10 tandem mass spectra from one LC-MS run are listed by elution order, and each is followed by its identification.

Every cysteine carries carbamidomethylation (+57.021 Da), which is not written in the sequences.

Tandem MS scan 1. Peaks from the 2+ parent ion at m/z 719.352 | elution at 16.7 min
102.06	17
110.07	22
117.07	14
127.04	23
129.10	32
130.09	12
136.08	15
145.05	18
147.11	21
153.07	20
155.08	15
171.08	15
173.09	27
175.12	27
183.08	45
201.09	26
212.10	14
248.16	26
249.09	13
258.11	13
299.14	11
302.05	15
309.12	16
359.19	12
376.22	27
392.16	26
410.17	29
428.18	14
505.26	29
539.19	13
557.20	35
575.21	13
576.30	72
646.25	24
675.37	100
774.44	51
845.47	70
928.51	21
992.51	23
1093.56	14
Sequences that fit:
- EAGSTM[Oxidation]AVVAEQTK - 0.99
Peak identities: a1 (102.06), y1-H2O (129.10), y1-NH3 (130.09), y1 (147.11), a2 (173.09), b2-H2O (183.08), b2 (201.09), y2 (248.16), internal TM[Oxidation] (249.09), b3 (258.11), y3-NH3 (359.19), y3 (376.22), b5-H2O (428.18), y4 (505.26), b6-H2O (575.21), y5 (576.30), b7-H2O (646.25), y6 (675.37), y7 (774.44), y8 (845.47), y9-CH4SO (928.51), y9 (992.51), y10 (1093.56)

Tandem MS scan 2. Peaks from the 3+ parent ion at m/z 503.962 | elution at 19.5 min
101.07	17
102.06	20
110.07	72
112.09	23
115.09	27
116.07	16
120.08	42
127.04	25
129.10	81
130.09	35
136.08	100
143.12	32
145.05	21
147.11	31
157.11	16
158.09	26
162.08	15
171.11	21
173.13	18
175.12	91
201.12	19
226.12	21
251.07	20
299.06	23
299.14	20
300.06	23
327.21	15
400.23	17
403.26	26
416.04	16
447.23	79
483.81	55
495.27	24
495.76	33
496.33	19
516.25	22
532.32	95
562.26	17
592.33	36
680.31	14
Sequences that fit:
- GLRPVAVVRDGASGR - 0.90
Peak identities: R-NH3 immonium (112.09), a2 (143.12), y1-H2O (157.11), y1-NH3 (158.09), b2 (171.11), y1 (175.12), b3 (327.21), y5 (447.23), b10 2+ (532.32), y6 (562.26), y12 2+ (592.33)

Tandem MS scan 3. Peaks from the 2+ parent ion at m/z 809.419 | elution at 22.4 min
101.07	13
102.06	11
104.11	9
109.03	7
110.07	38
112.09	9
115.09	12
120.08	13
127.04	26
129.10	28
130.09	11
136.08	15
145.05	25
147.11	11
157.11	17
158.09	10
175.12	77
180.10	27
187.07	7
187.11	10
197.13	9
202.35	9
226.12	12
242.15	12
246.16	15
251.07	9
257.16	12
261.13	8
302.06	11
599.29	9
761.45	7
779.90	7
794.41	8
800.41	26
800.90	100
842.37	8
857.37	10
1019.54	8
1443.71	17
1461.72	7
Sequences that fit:
- RQGQEEESSISIVR - 0.90
Peak identities: Q immonium (101.07), E immonium (102.06), R-NH3 immonium (112.09), y1-H2O (157.11), y1-NH3 (158.09), y1 (175.12), y2-NH3 (257.16), b5 (599.29), y7 (761.45), precursor-H2O 2+ (800.41), precursor-NH3 2+ (800.90), b7 (857.37), y9 (1019.54), b13 (1443.71), y13 (1461.72)

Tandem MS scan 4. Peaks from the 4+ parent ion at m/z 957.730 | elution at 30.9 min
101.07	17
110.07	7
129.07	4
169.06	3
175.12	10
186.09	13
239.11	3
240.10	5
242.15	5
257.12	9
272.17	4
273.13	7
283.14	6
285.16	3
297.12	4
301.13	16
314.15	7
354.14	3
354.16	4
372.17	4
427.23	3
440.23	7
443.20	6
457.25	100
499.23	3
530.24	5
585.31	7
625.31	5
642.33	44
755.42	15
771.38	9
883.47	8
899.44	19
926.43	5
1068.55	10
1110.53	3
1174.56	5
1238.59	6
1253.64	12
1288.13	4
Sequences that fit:
- HYAASLQQPGQGQQGHYPASLQQVGQGQQIGQPGQR - 0.99
Peak identities: Q immonium (101.07), H immonium (110.07), y1 (175.12), internal GQ (186.09), internal LQ (242.15), internal QQ (257.12), a2 (273.13), internal QPG (283.14), internal QVG (285.16), b2 (301.13), internal QGQ (314.15), b3-H2O (354.16), b3 (372.17), internal GQQI (427.23), y4-NH3 (440.23), b4 (443.20), y4 (457.25), b5 (530.24), y5 (585.31), b6-H2O (625.31), y6 (642.33), y7 (755.42), b7 (771.38), y8 (883.47), b8 (899.44), b17 2+ (926.43), y10 (1068.55), b21 2+ (1110.53), b22 2+ (1174.56), b12 (1238.59), y12 (1253.64), b24 2+ (1288.13)

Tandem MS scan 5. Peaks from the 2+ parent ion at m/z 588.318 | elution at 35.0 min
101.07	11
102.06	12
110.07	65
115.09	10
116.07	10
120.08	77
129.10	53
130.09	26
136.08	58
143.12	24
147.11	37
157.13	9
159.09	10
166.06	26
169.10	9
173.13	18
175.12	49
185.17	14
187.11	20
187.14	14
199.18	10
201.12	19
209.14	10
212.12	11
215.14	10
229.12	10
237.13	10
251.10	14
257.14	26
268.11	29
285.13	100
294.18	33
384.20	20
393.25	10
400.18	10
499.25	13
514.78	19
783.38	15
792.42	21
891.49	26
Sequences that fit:
- FHVGDNLVFK - 0.99
Peak identities: H immonium (110.07), F immonium (120.08), y1-H2O (129.10), y1-NH3 (130.09), y1 (147.11), internal HV-CO (209.14), internal HV (237.13), a2 (257.14), b2 (285.13), y2 (294.18), b3 (384.20), y3 (393.25), internal GDNL (400.18), y9 2+ (514.78), b7 (783.38), y7 (792.42), y8 (891.49)

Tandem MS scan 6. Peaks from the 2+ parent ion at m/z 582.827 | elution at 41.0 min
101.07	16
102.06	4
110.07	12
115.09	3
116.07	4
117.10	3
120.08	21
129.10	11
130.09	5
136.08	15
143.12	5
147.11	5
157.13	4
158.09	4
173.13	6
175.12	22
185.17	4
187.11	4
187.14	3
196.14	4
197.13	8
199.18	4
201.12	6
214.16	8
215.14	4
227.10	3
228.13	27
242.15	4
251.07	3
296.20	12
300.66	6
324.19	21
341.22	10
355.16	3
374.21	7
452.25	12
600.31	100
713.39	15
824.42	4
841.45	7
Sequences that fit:
- [Gln->pyro-Glu]-QLVQIPEQAR - 0.99
Peak identities: Q immonium (101.07), E immonium (102.06), y1-NH3 (158.09), y1 (175.12), a2 (197.13), internal QI-CO (214.16), internal PE (227.10), internal VQ (228.13), internal QI (242.15), a3 (296.20), y5 2+ (300.66), b3 (324.19), internal LVQ (341.22), internal PEQ (355.16), y3 (374.21), b4 (452.25), y5 (600.31), y6 (713.39), y7-NH3 (824.42), y7 (841.45)

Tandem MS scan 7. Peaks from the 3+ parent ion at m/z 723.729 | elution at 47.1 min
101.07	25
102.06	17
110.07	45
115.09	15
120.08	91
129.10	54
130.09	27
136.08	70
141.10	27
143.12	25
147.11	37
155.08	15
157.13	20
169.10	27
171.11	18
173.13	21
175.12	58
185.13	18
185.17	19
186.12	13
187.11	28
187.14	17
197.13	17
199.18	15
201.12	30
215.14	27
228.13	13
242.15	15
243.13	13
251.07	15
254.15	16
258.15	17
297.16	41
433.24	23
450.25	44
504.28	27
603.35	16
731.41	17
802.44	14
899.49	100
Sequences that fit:
- GSTGVAGLADSGLALPAQVASAQK - 0.90
Peak identities: Q immonium (101.07), y1-H2O (129.10), y1-NH3 (130.09), y1 (147.11), internal GVA (228.13), internal AGL (242.15), y2-NH3 (258.15), internal PAQ (297.16), y4 (433.24), y9 2+ (450.25), y5 (504.28), y6 (603.35), y7 (731.41), y8 (802.44), y9 (899.49)

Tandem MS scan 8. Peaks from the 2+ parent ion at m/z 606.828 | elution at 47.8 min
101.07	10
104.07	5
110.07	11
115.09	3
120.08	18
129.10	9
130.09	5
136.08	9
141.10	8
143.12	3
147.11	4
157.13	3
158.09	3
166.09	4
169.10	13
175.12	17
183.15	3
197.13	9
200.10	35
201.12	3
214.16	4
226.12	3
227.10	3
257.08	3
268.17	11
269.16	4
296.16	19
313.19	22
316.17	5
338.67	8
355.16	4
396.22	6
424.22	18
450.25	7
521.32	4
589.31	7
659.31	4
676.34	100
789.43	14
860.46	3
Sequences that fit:
- [Gln->pyro-Glu]-QLAQIPEQFR - 0.99
Peak identities: Q immonium (101.07), F immonium (120.08), y1-NH3 (158.09), y1 (175.12), a2 (197.13), internal AQ (200.10), internal PE (227.10), a3 (268.17), b3 (296.16), internal LAQ (313.19), y5 2+ (338.67), internal PEQ (355.16), a4 (396.22), b4 (424.22), y3 (450.25), y5-NH3 (659.31), y5 (676.34), y6 (789.43)

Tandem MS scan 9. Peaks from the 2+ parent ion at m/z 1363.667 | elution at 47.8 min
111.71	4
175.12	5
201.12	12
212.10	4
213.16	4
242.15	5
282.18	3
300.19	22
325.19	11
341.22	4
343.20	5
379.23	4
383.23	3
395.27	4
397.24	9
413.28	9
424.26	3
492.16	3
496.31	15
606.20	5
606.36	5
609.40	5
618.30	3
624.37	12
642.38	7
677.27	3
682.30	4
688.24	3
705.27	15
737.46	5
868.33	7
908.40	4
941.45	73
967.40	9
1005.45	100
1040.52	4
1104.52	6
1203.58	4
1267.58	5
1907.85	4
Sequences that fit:
- SLVLQTLPSM[Oxidation]CNVYVPPECSIM[Oxidation]R - 0.90
Peak identities: y1 (175.12), b2 (201.12), internal LV (213.16), internal LQ (242.15), b3-H2O (282.18), b3 (300.19), internal LQT-H2O (325.19), internal VLQ (341.22), internal LQT (343.20), b4-H2O (395.27), b4 (413.28), internal PSM[Oxidation]C (492.16), internal PSM[Oxidation]CN (606.20), y5-CH4SO (618.30), b6-H2O (624.37), b6 (642.38), y5 (682.30), internal PSM[Oxidation]CNV (705.27), b7-H2O (737.46), y7 (908.40), y8-CH4SO (941.45), y8 (1005.45), y9-CH4SO (1040.52), y9 (1104.52), y10-CH4SO (1203.58), y10 (1267.58), y16-CH4SO (1907.85)

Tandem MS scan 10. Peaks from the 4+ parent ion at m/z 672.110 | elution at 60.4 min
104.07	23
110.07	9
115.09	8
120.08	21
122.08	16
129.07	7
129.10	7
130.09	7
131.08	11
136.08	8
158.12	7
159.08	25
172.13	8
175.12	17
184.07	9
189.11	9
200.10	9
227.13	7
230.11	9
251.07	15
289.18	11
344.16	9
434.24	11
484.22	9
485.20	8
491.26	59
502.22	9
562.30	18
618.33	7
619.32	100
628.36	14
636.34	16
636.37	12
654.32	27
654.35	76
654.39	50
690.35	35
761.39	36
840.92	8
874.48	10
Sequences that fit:
- SAASNAAFSPVSLHSALSLLAAGAGSATR - 0.90
Peak identities: H immonium (110.07), F immonium (120.08), internal AG (129.07), a2 (131.08), b2 (159.08), y1 (175.12), internal AAG (200.10), b3 (230.11), internal AASN (344.16), y4 (434.24), b6-H2O (484.22), b6-NH3 (485.20), y5 (491.26), b6 (502.22), y6 (562.30), y7 (619.32), y8 (690.35), y9 (761.39), b18-H2O 2+ (840.92), y10 (874.48)

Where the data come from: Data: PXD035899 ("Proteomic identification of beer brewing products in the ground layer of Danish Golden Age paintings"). Digestion enzyme: trypsin. Instrument = Q Exactive HF; fragmentation = HCD.